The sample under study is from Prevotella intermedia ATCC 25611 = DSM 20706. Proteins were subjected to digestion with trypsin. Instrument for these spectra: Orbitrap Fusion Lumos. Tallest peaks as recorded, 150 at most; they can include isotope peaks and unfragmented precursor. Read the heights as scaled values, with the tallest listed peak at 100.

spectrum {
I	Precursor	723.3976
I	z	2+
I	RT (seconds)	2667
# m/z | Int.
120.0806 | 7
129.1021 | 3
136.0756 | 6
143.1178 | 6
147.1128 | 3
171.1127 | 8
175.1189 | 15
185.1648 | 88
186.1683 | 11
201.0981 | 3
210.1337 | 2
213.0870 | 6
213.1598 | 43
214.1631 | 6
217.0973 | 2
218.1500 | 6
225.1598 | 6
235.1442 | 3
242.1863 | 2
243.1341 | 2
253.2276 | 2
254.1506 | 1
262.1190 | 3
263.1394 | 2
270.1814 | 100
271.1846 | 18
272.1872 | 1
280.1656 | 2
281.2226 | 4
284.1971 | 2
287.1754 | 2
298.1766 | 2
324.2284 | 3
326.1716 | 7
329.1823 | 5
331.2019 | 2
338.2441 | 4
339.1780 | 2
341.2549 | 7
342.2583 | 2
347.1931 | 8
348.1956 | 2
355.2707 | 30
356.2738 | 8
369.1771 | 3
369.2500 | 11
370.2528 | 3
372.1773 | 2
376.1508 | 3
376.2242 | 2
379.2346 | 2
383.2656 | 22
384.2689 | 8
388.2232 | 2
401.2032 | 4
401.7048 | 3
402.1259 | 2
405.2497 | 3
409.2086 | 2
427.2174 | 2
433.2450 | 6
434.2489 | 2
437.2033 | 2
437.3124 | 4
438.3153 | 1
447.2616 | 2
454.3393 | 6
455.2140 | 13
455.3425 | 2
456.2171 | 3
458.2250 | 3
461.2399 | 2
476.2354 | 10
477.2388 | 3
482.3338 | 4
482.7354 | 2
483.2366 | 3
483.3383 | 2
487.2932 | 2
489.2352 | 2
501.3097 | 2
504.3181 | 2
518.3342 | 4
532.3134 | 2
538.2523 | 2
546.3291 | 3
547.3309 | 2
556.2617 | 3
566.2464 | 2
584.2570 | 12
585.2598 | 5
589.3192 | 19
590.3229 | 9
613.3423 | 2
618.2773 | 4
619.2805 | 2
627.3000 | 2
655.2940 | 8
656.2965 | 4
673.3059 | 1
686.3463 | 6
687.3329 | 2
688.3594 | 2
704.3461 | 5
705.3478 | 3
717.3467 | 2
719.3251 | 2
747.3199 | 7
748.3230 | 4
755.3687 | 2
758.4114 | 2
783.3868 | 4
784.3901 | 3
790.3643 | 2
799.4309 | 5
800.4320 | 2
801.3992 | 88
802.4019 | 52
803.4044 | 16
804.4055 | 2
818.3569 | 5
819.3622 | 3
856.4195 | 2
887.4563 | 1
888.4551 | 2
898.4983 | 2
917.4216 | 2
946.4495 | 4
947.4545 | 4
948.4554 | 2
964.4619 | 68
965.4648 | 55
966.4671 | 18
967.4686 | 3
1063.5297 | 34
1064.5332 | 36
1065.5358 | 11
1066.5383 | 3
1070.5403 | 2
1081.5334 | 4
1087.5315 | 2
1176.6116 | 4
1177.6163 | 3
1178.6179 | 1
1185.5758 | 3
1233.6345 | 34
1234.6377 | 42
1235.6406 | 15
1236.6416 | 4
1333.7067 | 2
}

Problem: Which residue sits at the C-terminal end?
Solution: That is lysine (K).

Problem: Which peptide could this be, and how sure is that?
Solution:
  LVGLVYPDLEEAK - 99%

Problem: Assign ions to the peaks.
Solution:
129.1021	y1-H2O
136.0756	imm(Y)
143.1178	GL-CO internal
147.1128	y1
171.1127	GL internal
185.1648	a2
186.1683	a2 isotope
213.0870	PD internal
213.1598	b2
214.1631	b2 isotope
218.1500	y2
235.1442	VY-CO internal
242.1863	a3
243.1341	LE internal
263.1394	VY internal
270.1814	b3
271.1846	b3 isotope
272.1872	b3 2nd isotope
326.1716	PDL internal
329.1823	y3-H2O
347.1931	y3
348.1956	y3 isotope
355.2707	a4
356.2738	a4 isotope
369.2500	VGLV internal
370.2528	VGLV internal isotope
372.1773	LEE internal
376.1508	YPD internal
376.2242	LVY internal
383.2656	b4
384.2689	b4 isotope
401.2032	y7^2
401.7048	y7^2 isotope
433.2450	GLVY internal
434.2489	GLVY internal isotope
454.3393	a5
455.2140	PDLE internal
455.3425	a5 isotope
456.2171	PDLE internal isotope
458.2250	y4-H2O
476.2354	y4
477.2388	y4 isotope
482.3338	b5
482.7354	y8^2
483.3383	b5 isotope
489.2352	YPDL internal
584.2570	PDLEE internal
585.2598	PDLEE internal isotope
589.3192	y5
590.3229	y5 isotope
655.2940	PDLEEA internal
656.2965	PDLEEA internal isotope
704.3461	y6
705.3478	y6 isotope
783.3868	y7-H2O
784.3901	y7-H2O isotope
801.3992	y7
802.4019	y7 isotope
803.4044	y7 2nd isotope
804.4055	y7 3rd isotope
946.4495	y8-H2O
947.4545	y8-H2O isotope
948.4554	y8-H2O 2nd isotope
964.4619	y8
965.4648	y8 isotope
966.4671	y8 2nd isotope
967.4686	y8 3rd isotope
1063.5297	y9
1064.5332	y9 isotope
1065.5358	y9 2nd isotope
1066.5383	y9 3rd isotope
1176.6116	y10
1177.6163	y10 isotope
1178.6179	y10 2nd isotope
1233.6345	y11
1234.6377	y11 isotope
1235.6406	y11 2nd isotope
1236.6416	y11 3rd isotope

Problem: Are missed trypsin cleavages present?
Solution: None were missed.

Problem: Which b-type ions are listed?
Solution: b2, b3, b4 and b5.

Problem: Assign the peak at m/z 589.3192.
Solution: The peak at m/z 589.3192 is assigned to y5, which represents the last 5 residues (LEEAK), charge 1+.